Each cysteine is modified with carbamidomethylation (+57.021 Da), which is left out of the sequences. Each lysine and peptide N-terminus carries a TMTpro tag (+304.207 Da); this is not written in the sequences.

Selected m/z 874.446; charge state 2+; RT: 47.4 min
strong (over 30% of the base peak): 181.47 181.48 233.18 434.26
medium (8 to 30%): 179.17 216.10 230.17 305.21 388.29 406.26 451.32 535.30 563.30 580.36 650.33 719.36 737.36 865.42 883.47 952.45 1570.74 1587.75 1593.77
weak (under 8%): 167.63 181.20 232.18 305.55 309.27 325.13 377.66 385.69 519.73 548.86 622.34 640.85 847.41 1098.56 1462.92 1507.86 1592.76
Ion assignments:
305.21 tag ion
406.26 a1
434.26 b1
451.32 y1
535.30 a2
563.30 b2
580.36 y2
622.34 a3
650.33 b3
719.36 b4-H2O
737.36 b4
847.41 b5-H2O
865.42 b5
883.47 y5
952.45 b6
1098.56 y7
Peptide call: EESSQSSEEK
Estimated confidence: high
PTMs: only the fixed ones
Monoisotopic mass: 1746.8769 Da
Bond coverage: 8 of 9
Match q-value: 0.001
Organism: Mus musculus

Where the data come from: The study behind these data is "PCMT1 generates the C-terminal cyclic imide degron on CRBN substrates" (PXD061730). Organisms in this study: Homo sapiens and Mus musculus. Experimental condition: run type: fraction series; material: hippocampus; tmt channels: wild type and Crbn knockout mice (4 each); fraction: 14. The proteins underwent trypsin digestion. Fragmentation was carried out by HCD, with Orbitrap Eclipse as the instrument.